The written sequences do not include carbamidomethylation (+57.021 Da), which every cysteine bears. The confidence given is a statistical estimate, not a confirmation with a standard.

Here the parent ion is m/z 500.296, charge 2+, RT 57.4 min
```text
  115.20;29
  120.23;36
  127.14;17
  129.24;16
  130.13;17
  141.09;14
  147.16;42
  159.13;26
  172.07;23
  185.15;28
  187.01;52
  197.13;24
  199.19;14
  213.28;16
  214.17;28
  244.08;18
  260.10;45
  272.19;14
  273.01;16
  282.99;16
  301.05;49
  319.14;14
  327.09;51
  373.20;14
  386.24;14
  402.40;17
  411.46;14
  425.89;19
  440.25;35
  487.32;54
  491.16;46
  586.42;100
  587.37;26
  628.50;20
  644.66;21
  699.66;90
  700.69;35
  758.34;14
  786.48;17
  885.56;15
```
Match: GGGEIVNLLK
P(correct): 0.99
Elemental formula: C44H78N12O14
Monoisotopic mass: 998.5760 Da
Matched intensity: 56%
Organism: Methylorubrum extorquens
Observed mass: 998.577 Da
Peak assignments: b2 115.20, y1-H2O 129.24, y1-NH3 130.13, y1 147.16, b3 172.07, y2 260.10, a4 273.01, b4-H2O 282.99, b4 301.05, y3 373.20, a5 386.24, y4 487.32, parent-H2O²⁺ 491.16, y5 586.42, y5 M+1 587.37, y6 699.66, y6 M+1 700.69, y8 885.56

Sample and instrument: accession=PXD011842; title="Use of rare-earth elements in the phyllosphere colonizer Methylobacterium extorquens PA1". Sample from Methylorubrum extorquens PA1. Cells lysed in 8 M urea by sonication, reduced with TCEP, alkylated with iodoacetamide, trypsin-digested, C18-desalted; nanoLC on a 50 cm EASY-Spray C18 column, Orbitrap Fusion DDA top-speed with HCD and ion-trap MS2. Sample conditions: strain: PA1; material: bacterial cells. Proteolysis: trypsin. For these measurements the instrument was Orbitrap Fusion and fragmentation was done by HCD. Fragments were measured at unit resolution, so match them within 0.5 m/z.